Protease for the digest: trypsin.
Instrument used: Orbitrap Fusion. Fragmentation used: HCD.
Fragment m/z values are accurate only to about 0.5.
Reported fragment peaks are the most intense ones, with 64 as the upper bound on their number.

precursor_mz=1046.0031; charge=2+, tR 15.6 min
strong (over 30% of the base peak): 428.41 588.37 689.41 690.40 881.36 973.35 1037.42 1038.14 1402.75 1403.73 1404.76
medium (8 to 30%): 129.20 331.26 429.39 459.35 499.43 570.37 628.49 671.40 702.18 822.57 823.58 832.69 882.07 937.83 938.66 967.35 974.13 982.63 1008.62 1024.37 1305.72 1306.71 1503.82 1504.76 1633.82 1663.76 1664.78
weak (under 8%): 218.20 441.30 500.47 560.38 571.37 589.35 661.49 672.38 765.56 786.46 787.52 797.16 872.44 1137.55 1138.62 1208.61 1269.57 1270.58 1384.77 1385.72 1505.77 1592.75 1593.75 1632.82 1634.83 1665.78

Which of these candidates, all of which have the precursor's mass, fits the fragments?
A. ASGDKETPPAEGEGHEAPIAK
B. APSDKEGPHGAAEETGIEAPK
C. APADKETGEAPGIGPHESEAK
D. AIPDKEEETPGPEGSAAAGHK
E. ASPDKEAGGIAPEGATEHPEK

A = ASGDKETPPAEGEGHEAPIAK. Number of matched b and y ions: 30 for A, 5 for B, 9 for C, 1 for D and 6 for E.

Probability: 99%
What each peak is:
218.20 → y2+ +AK
428.41 → y4+ +PI
499.43 → y5+ +A
628.49 → y6+ +E
765.56 → y7+ +H
822.57 → y8+ +G
1008.62 → y10+ +GE
1137.55 → y11+ +E
1208.61 → y12+ +A
1305.72 → y13+ +P
1402.75 → y14+ +P
702.18 → y14++
1503.82 → y15+ +T
1632.82 → y16+ +E
967.35 → y19++ +GDK
459.35 → b5+
588.37 → b6+ +E
689.41 → b7+ +T
786.46 → b8+ +P
1269.57 → b13+
1592.75 → b16+ +GHE
797.16 → b16++
1663.76 → b17+ +A
832.69 → b17++
973.35 → b20++ +PIA
129.20 → y1-H2O+
1384.77 → y14-H2O+
1385.72 → y14-NH3+
441.30 → b5-H2O+
570.37 → b6-H2O+
671.40 → b7-H2O+
560.38 → a6+
661.49 → a7+
331.26 → b4+ or y3+
881.36 → y17++ or b18++
1037.42 → prec-H2O++
429.39 → y4+ isotope
500.47 → y5+ isotope
589.35 → b6+ isotope
690.40 → b7+ isotope
787.52 → b8+ isotope
1138.62 → y11+ isotope
1403.73 → y14+ isotope
1593.75 → b16+ isotope
1664.78 → b17+ isotope